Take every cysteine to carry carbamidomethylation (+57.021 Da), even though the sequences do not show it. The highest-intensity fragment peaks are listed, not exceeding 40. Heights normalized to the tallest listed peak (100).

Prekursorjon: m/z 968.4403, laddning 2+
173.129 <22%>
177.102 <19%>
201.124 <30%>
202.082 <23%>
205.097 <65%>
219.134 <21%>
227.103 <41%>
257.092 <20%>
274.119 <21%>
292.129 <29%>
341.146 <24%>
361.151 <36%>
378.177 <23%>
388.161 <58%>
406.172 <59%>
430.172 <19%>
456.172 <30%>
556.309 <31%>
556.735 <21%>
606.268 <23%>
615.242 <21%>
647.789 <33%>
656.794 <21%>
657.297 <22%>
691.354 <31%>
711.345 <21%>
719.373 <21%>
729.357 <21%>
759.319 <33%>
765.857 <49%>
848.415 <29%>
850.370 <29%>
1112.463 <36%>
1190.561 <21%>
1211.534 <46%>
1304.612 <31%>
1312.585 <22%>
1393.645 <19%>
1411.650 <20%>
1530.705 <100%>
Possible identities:
1. FGSNPENDQVEYHVTVT [99%]
Modifications: none | Elemental formula: C84H122N22O31 | Theoretical neutral mass: 1934.8646 Da | Error: +0.7 ppm | Share of listed intensity explained: 67% | Bonds covered: 10 of 16 | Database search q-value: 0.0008 | From protein: Slr1854 protein (slr1854, P73605) | Position in protein: 49-65 | Species: Synechocystis sp. | Neutral mass: 1934.866 Da | Specificity: one end was not made by the enzyme
Peak annotations: 219.134 y2; 556.309 y5; 719.373 y6; 848.415 y7; 1190.561 y10; 1304.612 y11; 1530.705 y13; 765.857 y13(2+); 205.097 b2; 292.129 b3; 406.172 b4; 759.319 b13(2+); 201.124 y2-H2O; 274.119 b3-H2O; 388.161 b4-H2O; 615.242 b6-NH3; 850.370 b15-H2O(2+); 177.102 a2; 378.177 a4; 202.082 internal SN; 227.103 internal PE; 341.146 internal NPE; 430.172 internal EYH; 456.172 internal PEND

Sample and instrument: The analysed material came from Synechocystis sp. PCC 6803 substr. GT-I. Conditions of this sample: strain: PCC 6803 substrain GT-I; material: cells; medium: BG-11; setting: turbidostat photobioreactor, artificial day-night light regime, 7% CO2. Enzyme used for proteolysis: trypsin. Instrument: Q Exactive HF; fragmentation: HCD.